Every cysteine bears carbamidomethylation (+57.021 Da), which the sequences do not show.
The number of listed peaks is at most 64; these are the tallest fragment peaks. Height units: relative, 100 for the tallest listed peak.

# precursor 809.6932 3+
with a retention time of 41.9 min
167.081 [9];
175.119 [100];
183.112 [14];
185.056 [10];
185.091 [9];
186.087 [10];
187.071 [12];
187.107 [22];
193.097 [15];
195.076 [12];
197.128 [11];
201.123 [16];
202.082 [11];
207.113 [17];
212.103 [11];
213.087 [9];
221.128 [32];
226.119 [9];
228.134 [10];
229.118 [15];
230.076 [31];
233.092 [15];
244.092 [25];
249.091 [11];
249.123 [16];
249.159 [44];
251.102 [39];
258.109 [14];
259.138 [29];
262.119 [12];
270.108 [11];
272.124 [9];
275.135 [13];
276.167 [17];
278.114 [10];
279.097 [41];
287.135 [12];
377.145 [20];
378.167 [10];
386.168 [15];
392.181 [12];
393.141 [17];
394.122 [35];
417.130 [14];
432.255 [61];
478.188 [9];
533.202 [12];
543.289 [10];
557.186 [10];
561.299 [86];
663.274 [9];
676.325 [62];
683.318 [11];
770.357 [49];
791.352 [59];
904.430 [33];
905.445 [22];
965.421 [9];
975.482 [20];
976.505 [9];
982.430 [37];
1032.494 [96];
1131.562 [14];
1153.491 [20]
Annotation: [(175.119, "y1"), (183.112, "internal VT-H2O"), (186.087, "internal GQ"), (187.071, "internal AD"), (201.123, "internal VT"), (202.082, "internal ND-CO"), (221.128, "internal TF-CO"), (228.134, "internal VGA"), (229.118, "internal LD"), (230.076, "internal ND"), (244.092, "internal DQ"), (249.091, "internal M[Oxidation]T"), (249.123, "internal TF"), (258.109, "b3"), (259.138, "y2-NH3"), (262.119, "internal FN"), (272.124, "internal DVG"), (276.167, "y2"), (287.135, "internal TGQ"), (377.145, "internal FND"), (386.168, "b4"), (432.255, "y4"), (533.202, "b5"), (543.289, "y5-H2O"), (561.299, "y5"), (676.325, "y6"), (791.352, "y7"), (904.430, "y8"), (975.482, "y9"), (1032.494, "y10"), (1131.562, "y11")]
Assignment: AADQM[Oxidation]TGQTFNDVGALDDEGVTR
P(correct): 0.99
PTMs: oxidation on M5 | Elemental formula: C98H155N29O41S | Calculated mass: 2426.0656 Da | Bonds covered: 13 of 22 | Residues the ladder does not order: A1-D3, T6-D12, G20-V21

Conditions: Cleaved with trypsin. These are HCD spectra.